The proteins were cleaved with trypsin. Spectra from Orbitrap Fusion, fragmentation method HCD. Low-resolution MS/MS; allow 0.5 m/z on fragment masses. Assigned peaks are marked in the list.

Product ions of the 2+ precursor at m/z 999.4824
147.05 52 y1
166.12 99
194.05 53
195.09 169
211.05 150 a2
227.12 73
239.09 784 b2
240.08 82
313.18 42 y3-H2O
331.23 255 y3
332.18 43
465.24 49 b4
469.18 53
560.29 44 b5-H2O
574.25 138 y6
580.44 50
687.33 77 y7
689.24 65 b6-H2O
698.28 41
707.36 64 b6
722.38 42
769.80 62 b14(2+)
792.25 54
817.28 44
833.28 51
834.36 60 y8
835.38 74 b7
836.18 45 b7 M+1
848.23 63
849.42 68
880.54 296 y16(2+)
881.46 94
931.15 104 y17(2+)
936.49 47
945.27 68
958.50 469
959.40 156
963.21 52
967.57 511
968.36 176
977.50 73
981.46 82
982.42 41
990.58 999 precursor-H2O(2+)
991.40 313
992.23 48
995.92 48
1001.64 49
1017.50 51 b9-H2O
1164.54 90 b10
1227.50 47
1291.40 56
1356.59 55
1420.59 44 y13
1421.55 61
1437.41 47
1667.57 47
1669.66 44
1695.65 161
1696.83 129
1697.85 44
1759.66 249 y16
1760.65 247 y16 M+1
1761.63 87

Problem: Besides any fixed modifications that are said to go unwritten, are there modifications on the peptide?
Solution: Yes. Modification(s): oxidation on M11.

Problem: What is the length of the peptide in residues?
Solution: Length: 18 residues.

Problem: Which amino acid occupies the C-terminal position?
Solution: K, that is, lysine.

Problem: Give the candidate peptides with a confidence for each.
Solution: HTPEIEQSIEM[Oxidation]IGGEPSK
Match probability: 99%

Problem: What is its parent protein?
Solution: N-acetyl-gamma-glutamyl-phosphate reductase (argC, D6GTX7), residues 214 to 231.

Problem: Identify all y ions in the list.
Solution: y1, y3, y6, y7, y8, y13, y16 and y17.

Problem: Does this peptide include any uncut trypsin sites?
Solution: No.